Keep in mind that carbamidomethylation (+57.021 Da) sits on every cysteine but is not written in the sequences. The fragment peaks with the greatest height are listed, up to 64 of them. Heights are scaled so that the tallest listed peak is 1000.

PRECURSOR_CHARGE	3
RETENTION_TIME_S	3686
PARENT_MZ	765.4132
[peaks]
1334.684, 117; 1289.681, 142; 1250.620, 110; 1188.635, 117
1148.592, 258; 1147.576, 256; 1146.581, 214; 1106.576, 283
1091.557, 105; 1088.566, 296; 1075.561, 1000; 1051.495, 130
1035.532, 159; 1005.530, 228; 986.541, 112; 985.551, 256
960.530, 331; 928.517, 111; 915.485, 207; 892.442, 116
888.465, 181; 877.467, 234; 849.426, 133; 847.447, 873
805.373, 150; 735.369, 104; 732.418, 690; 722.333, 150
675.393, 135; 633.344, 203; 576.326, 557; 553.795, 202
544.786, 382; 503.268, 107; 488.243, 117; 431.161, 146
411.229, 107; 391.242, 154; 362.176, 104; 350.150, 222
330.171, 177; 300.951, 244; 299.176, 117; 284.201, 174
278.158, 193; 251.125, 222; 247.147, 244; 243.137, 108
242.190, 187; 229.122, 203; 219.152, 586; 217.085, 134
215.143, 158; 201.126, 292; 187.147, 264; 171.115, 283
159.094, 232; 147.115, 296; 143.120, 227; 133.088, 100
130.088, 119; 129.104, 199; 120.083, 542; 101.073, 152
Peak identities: {"y1": 147.115, "y2": 278.158, "y3": 391.242, "y5": 576.326, "y6": 675.393, "y7": 732.418, "y8": 847.447, "y9": 960.530, "y10": 1075.561, "b2": 171.115, "b3": 284.201, "b6": 633.344, "b8": 877.467, "b9": 1005.530, "b9(2+)": 503.268, "b10": 1106.576, "b10(2+)": 553.795, "b12": 1334.684, "b17(2+)": 888.465, "y1-18": 129.104, "y1-17": 130.088, "b10-18": 1088.566, "b10-18(2+)": 544.786, "a2": 143.120, "int. TI-28": 187.147, "int. ID-28": 201.126, "int. TI": 215.143, "int. ID": 229.122, "int. GQL": 299.176, "int. TID": 330.171, "int. PHD": 350.150, "int. PHDPFQ": 722.333, "imm(Q)": 101.073, "imm(F)": 120.083}
Putative IDs:
  GLLPHDPFQTIDIDGVGQLMK - 99%
Modified residues: none | Calculated mass: 2293.1777 Da | Precursor error: +17.5 ppm | Matched intensity: 65% | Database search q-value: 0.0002 | Protein's organism: Brochothrix thermosphacta | Neutral mass: 2293.218 Da

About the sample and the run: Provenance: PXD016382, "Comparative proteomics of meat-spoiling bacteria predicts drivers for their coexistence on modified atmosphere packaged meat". Experimental condition: material: bacterial cells; medium: meat simulation medium; time: exponential growth phase. Digestion enzyme: trypsin. Instrument: Q Exactive HF-X, HCD.